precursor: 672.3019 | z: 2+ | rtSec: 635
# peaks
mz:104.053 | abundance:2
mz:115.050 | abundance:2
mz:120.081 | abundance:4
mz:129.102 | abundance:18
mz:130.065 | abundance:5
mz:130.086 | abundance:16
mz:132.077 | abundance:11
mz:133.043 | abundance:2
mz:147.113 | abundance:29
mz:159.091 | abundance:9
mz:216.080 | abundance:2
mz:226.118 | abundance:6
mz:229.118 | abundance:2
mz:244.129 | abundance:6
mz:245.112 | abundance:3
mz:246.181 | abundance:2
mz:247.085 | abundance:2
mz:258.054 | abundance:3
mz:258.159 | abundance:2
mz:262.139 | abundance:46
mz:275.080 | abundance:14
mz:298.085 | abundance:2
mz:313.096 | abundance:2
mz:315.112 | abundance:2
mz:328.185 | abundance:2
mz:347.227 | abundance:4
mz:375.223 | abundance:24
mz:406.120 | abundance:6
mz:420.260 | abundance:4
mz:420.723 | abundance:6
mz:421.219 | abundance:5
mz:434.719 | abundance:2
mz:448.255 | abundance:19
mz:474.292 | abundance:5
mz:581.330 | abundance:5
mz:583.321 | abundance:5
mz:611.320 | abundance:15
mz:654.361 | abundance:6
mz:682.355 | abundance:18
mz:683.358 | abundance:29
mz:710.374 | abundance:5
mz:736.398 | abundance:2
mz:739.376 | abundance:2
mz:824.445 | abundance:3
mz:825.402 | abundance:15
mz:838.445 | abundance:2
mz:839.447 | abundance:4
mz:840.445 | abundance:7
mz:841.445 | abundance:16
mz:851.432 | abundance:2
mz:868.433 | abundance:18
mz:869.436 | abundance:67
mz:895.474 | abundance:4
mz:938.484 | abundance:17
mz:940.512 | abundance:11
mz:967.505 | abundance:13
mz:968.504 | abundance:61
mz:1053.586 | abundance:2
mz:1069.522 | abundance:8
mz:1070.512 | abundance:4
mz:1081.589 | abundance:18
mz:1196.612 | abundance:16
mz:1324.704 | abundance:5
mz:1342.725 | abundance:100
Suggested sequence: NC(cam)MLDESFTVK
Conf.: firm
PTMs: carbamidomethylation on C2
Elemental formula: C56H90N14O20S2
Monoisotopic mass: 1342.5897 Da
Explained intensity: 20%
Cleavages seen: 8 of 10
Measured neutral mass: 1342.589 Da
Stretches of unproven order: N1-C2, S7-F8
Assigned peaks: immonium M (104.053) | immonium F (120.081) | y1-H2O (129.102) | y1-NH3 (130.086) | immonium C(cam) (133.043) | y1 (147.113) | y2 (246.181) | a2 (247.085) | b2-NH3 (258.054) | b2 (275.080) | y3 (347.227) | b3 (406.120) | y5 (581.330) | y6 (710.374) | y7 (825.402) | y8 (938.484) | y9 (1069.522)

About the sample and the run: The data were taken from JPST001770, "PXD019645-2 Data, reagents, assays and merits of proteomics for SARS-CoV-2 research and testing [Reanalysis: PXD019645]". Proteins were subjected to digestion with trypsin. The mass spectrometer used for acquisition was Orbitrap Fusion Lumos.